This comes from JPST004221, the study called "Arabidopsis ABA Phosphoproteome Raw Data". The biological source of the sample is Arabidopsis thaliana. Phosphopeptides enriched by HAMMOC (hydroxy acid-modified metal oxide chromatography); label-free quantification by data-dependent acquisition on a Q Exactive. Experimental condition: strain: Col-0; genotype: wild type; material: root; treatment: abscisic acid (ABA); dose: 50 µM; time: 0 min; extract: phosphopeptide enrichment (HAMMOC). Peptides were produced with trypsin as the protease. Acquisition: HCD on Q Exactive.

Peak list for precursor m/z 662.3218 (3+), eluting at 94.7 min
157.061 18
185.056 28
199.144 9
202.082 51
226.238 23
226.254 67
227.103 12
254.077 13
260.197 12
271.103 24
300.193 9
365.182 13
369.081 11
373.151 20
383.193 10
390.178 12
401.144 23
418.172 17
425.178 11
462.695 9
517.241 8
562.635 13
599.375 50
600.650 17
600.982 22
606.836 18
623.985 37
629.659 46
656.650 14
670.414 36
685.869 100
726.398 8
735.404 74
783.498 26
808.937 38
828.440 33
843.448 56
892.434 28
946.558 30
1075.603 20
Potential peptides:
- SNS[+79.9663]FVGTHEYLAPEIIK 0.99
Modified residues: phosphorylation on S3
Molecular formula: C87H134N21O30P
Order not fixed by the main ion series: S1-N2, G6-T7, P13-I15, I16-K17
Fragment assignments: y2 = 260.197 | y5 = 599.375 | y5^2 = 300.193 | y6 = 670.414 | y7 = 783.498 | y8 = 946.558 | y9 = 1075.603 | y10^2 = 606.836 | y12^2 = 685.869 | y13^2 = 735.404 | y14^2 = 808.937 | y15^2 = 892.434 | b2 = 202.082 | b3 = 369.081 | y13-H2O^2 = 726.398 | y15-H3PO4^2 = 843.448 | b2-NH3 = 185.056 | b3-H3PO4 = 271.103 | b4-H3PO4 = 418.172 | b5-H3PO4 = 517.241 | prec-H3PO4^3 = 629.659 | prec-NH3^3 = 656.650 | internal-PE = 227.103 | internal-GTHE = 425.178